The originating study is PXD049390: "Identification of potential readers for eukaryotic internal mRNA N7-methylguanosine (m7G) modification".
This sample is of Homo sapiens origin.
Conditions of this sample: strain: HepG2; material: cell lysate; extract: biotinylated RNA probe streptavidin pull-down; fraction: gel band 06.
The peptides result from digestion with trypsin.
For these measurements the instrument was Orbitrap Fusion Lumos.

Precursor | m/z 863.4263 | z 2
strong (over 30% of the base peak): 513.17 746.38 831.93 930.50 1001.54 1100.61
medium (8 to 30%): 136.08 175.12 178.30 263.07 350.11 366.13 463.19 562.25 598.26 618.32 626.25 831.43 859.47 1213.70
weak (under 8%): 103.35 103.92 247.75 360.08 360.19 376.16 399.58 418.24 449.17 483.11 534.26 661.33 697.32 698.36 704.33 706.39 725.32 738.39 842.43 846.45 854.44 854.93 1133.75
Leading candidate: YSDM(ox)IVAAIQAEKN(deam)R 95%
Calculated monoisotopic mass: 1724.8403 Da; Intensity explained: 85%; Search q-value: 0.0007; Organism: Homo sapiens
Fragment assignments:
mz,ion
175.12,y1
418.24,y3
618.32,y5
746.38,y6
859.47,y7
930.50,y8
1001.54,y9
1100.61,y10
1213.70,y11
738.39,y13²⁺
366.13,b3
513.17,b4
626.25,b5
725.32,b6
706.39,y13-CH4SO²⁺
562.25,b5-CH4SO
598.26,a5
697.32,a6
831.43,parent-CH4SO²⁺
854.93,parent-NH3²⁺
263.07,int(DM(ox))
350.11,int(SDM(ox))
360.19,int(M(ox)IV)
463.19,int(SDM(ox)I)
136.08,imm(Y)
831.93,parent-CH4SO²⁺ iso1